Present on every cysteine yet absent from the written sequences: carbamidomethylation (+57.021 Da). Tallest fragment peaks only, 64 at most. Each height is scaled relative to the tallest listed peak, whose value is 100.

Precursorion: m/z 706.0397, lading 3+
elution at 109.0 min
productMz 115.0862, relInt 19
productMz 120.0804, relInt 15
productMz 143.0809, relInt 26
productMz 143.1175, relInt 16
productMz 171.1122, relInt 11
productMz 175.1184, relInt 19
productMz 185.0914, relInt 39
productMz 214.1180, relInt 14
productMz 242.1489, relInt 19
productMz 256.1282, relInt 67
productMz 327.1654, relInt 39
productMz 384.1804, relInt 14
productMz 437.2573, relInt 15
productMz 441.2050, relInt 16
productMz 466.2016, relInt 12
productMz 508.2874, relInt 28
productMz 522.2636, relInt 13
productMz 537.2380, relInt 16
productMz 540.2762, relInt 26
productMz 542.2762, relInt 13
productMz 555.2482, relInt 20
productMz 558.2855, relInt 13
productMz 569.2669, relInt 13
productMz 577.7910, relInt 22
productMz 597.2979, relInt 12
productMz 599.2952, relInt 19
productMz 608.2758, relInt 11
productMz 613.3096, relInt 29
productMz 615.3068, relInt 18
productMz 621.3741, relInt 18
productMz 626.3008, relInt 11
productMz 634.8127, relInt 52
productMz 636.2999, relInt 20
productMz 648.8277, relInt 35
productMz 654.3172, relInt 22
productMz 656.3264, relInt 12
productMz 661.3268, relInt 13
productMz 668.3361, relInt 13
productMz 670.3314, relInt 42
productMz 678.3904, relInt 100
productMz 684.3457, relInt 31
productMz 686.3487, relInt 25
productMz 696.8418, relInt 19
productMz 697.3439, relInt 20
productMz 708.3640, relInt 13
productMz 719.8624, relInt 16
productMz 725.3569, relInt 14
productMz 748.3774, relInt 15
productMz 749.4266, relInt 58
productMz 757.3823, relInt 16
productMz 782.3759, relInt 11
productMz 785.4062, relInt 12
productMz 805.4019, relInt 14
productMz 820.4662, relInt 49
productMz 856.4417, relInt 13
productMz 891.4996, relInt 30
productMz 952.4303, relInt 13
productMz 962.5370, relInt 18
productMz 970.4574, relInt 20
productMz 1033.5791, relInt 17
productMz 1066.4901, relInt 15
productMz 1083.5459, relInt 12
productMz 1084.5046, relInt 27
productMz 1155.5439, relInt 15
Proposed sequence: GGPGTAVGATGSGIAAAAAGLAVYR (99%)
Modified residues: none | Theoretical neutral mass: 2115.1073 Da | Mass error: -4.7 ppm | Cleavages seen: 14 of 24 | Protein: SWI/SNF complex subunit SMARCC1 (SMARCC1, Q92922) | Residues: 8-32 | Taxon: Homo sapiens | Neutral mass: 2115.097 Da | Residues the ladder does not order: G1-A6, T10-G13, A22-Y24
Identified fragments:
175.1184	y1
214.1180	internal AAA
242.1489	internal GIA
256.1282	internal PGT
327.1654	internal PGTA
441.2050	b6
508.2874	y4
522.2636	b7-18
540.2762	b7
597.2979	b8
621.3741	y5
668.3361	b9
678.3904	y6
749.4266	y7
820.4662	y8
891.4996	y9
962.5370	y10
970.4574	b13
1033.5791	y11
1083.5459	b14

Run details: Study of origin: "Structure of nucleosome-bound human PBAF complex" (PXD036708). The material is from Homo sapiens. Digestion enzyme: trypsin. Mass spectrometer: Q Exactive. Fragmentation method: HCD.